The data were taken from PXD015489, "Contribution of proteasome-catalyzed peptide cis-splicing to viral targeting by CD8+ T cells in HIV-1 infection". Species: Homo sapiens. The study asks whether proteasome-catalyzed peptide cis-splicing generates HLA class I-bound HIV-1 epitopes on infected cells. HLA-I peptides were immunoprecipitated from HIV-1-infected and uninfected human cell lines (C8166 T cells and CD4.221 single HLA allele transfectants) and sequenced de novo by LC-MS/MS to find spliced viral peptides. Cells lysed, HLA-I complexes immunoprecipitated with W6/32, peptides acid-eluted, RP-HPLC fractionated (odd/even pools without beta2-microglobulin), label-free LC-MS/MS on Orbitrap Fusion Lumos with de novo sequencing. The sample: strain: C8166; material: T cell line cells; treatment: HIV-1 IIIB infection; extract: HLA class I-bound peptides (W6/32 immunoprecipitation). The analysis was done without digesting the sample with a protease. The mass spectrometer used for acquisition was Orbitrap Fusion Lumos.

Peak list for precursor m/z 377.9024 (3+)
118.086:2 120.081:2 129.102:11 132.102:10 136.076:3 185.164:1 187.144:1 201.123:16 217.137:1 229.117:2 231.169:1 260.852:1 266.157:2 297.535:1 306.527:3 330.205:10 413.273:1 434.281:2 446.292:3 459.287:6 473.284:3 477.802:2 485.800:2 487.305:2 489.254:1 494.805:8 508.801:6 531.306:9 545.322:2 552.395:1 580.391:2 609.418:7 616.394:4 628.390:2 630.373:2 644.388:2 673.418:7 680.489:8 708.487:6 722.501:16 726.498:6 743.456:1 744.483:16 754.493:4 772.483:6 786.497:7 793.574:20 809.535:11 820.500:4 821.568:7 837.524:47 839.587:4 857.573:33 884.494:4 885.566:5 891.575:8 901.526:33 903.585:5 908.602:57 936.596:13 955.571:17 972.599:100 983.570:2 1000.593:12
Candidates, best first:
  DLKKRIM(ox)VL - 95%
PTMs: oxidation on M7
Formula: C50H94N14O13S
Intensity explained: 43%
Source protein: Syntaxin-binding protein 4 (STXBP4, Q6ZWJ1)
Location: 401-409
Species: Homo sapiens
Precursor neutral mass: 1130.685 Da
Order not fixed by the main ion series: D1-L2, K3-I6
Fragment annotation:
132.10: y1
231.17: y2
903.59: y7
229.12: b2
754.49: b6
901.53: b7
1000.59: b8
837.52: b7-CH4SO
884.49: b7-NH3
936.60: b8-CH4SO
983.57: b8-NH3
201.12: a2
726.50: a6
972.60: a8